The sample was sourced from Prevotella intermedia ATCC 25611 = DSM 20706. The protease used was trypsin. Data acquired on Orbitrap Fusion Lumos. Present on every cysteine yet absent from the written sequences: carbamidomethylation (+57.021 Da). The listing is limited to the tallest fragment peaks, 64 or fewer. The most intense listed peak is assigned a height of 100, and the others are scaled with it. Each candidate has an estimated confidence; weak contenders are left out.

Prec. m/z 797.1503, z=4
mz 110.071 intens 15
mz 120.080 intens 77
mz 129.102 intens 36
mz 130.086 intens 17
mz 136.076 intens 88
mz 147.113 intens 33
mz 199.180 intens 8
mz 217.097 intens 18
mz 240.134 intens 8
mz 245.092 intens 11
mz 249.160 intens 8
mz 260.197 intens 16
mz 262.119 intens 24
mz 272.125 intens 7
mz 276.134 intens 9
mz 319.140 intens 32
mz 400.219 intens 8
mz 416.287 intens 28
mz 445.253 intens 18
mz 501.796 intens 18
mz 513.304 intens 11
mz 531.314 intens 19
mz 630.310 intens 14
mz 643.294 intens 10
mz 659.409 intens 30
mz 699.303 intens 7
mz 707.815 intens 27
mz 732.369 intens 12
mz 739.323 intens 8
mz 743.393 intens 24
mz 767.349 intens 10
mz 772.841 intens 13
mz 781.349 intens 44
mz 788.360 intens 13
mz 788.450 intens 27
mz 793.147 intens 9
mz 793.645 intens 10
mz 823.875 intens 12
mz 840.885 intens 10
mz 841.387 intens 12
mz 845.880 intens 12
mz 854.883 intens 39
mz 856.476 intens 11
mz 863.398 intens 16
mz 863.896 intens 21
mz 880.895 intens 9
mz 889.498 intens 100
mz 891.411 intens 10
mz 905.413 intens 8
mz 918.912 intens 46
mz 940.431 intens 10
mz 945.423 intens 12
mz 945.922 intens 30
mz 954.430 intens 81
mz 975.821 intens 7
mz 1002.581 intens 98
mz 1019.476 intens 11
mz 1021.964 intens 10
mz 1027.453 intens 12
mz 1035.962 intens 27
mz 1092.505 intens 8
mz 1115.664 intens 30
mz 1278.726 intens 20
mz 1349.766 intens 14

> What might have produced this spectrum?
FNGLSKDEQHEEFFQAYIITEKDGVIK
Assignment confidence: very strong, 99%
Not ruled out: none found

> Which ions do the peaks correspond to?
110.071: H immonium; 120.080: F immonium; 129.102: y1-18; 130.086: y1-17; 136.076: Y immonium; 147.113: y1; 245.092: b2-17; 260.197: y2; 262.119: b2; 272.125: int DGV; 276.134: int FQ; 319.140: b3; 400.219: int KDGV; 416.287: y4; 445.253: y8^2; 501.796: y9^2; 513.304: y5-18; 531.314: y5; 643.294: b11^2; 659.409: y6; 699.303: b12-17^2; 707.815: b12^2; 772.841: b13-17^2; 781.349: b13^2; 788.450: y7; 845.880: b14-18^2; 854.883: b14^2; 889.498: y8; 918.912: b15^2; 945.423: b16-18^2; 945.922: b16-17^2; 954.430: b16^2; 1002.581: y9; 1019.476: b9; 1027.453: b17-17^2; 1035.962: b17^2; 1092.505: b18^2; 1115.664: y10; 1278.726: y11; 1349.766: y12

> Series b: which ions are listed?
b2, b3, b9, b11, b12, b13, b14, b15, b16, b17 and b18.

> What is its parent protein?
T9SS C-terminal target domain-containing protein (CUB97_06190, A0A2M8M9F7), residues 961 to 987 (other genes whose proteins hold it: 12).